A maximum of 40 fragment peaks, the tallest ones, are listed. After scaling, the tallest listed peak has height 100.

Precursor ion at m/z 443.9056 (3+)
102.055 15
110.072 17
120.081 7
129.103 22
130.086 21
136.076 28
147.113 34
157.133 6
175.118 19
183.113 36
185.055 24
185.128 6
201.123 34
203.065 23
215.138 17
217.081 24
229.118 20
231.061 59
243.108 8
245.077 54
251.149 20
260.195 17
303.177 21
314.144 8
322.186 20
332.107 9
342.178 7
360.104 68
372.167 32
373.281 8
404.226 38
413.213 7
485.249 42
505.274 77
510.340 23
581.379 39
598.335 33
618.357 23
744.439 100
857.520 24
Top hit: LDDEIYAHLLK - near certain
Modifications: none | Theoretical neutral mass: 1328.6976 Da | Mass error: -2.0 ppm | Matched intensity: 52% | Bonds covered: 8 of 10 | Protein match: Protein PBDC1 homolog (BJF96_g1215, A0A2J8E799) | Order not shown by the fragments: L1-D2, D3-E4
Annotated peaks:
102.055: immonium E
110.072: immonium H
129.103: y1-18
130.086: y1-17
136.076: immonium Y
147.113: y1
201.123: a2
229.118: b2
260.195: y2
322.186: int. AHL
360.104: int. DDE
372.167: int. YAH
373.281: y3
485.249: int. IYAH
510.340: y4
581.379: y5
744.439: y6
857.520: y7

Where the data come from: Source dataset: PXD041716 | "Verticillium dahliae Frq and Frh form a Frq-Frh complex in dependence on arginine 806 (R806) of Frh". The sample was obtained from Verticillium dahliae JR2. Sample conditions: strain: JR2; material: mycelium; medium: simulated xylem medium; time: 2 days; extract: GFP pull-down eluate. Protein digestion was performed with trypsin. These spectra were measured on Q Exactive HF. The software merged each recognised isotope cluster into one peak at charge 1.